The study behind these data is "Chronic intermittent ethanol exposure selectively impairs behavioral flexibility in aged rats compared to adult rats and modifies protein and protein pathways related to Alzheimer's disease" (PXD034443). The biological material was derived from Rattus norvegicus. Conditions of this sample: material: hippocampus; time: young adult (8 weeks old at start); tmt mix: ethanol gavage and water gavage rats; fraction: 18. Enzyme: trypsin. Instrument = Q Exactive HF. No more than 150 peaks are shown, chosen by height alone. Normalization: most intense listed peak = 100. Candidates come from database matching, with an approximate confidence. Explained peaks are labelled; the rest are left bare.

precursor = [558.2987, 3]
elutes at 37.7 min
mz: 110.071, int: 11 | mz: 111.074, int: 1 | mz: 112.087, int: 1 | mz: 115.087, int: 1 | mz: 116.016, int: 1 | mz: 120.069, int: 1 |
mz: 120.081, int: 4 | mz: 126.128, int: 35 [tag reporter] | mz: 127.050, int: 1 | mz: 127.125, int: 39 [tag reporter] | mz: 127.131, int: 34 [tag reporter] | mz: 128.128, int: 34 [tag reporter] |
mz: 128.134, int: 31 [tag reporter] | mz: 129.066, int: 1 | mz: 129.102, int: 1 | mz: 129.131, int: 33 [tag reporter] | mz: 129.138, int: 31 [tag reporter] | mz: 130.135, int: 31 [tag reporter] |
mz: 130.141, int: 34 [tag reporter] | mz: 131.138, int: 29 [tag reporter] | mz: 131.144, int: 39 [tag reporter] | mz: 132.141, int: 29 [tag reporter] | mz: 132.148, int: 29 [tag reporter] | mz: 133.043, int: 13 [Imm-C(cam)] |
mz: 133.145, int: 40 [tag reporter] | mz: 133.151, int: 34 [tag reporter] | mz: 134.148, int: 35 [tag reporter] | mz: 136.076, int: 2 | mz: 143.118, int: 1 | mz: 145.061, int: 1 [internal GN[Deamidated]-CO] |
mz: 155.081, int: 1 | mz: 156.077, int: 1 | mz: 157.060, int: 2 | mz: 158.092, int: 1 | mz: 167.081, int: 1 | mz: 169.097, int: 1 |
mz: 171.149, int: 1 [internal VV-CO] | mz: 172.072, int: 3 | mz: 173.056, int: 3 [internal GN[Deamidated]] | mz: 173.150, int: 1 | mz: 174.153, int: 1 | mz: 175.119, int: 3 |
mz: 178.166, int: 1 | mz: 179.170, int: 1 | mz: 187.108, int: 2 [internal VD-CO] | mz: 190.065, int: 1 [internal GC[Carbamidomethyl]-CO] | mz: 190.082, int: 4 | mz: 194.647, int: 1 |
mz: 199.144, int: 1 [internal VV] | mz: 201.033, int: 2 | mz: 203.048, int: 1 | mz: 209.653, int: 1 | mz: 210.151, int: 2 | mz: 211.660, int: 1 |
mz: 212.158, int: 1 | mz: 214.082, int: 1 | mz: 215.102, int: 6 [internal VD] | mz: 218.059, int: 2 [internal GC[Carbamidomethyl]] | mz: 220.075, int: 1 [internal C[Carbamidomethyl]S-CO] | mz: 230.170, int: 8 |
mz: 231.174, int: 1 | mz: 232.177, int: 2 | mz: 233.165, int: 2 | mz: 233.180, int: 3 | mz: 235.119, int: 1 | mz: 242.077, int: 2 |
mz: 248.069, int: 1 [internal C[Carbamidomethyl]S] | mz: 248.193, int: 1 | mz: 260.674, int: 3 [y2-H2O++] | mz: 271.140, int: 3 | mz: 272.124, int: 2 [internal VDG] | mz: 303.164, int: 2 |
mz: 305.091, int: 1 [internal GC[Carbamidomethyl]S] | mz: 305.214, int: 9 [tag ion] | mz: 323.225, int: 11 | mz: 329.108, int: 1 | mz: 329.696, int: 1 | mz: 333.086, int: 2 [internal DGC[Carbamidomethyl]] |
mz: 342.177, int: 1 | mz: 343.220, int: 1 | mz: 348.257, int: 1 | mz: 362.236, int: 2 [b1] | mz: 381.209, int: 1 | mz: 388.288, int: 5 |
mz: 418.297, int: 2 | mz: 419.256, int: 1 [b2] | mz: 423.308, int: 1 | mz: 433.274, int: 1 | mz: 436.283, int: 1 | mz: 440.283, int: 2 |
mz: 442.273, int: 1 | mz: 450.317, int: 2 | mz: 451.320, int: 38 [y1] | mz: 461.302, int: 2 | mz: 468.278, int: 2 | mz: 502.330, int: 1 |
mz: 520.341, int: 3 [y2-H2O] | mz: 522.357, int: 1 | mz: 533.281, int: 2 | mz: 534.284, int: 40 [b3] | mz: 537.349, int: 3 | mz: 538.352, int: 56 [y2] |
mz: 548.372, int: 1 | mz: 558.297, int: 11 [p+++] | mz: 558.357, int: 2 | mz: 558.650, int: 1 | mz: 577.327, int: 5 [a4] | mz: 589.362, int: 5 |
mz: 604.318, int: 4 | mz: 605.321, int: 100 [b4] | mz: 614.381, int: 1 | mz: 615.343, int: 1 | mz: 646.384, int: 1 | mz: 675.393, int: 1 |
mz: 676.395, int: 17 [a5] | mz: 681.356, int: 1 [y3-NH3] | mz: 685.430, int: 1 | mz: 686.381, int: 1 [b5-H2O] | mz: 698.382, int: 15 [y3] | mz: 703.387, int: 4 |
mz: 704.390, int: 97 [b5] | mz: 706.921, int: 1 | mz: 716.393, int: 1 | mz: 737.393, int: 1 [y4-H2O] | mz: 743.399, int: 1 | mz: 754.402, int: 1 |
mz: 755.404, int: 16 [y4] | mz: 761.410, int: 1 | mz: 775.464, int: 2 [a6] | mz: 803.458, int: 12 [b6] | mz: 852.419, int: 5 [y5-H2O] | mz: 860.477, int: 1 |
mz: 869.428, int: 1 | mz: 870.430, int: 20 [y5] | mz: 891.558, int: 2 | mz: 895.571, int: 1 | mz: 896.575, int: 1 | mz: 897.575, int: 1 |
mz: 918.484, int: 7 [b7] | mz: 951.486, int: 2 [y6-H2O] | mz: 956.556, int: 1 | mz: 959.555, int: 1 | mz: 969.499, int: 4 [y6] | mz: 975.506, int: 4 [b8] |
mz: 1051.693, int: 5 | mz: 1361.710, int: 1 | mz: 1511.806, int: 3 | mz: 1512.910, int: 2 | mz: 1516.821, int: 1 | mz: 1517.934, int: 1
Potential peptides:
1. [TMTpro]-GGN[Deamidated]AVVDGC[Carbamidomethyl]SK[TMTpro] (secure)
Modifications: a TMTpro tag on the N-terminus, deamidation on N3, carbamidomethylation on C9 and a TMTpro tag on K11
Bond coverage: 10 of 10
Protein: Glutamate--cysteine ligase catalytic subunit (Gclc, P19468)
Residues: 493-503
Taxon: Rattus norvegicus
Precursor neutral mass: 1671.874 Da
Stretches of unproven order: none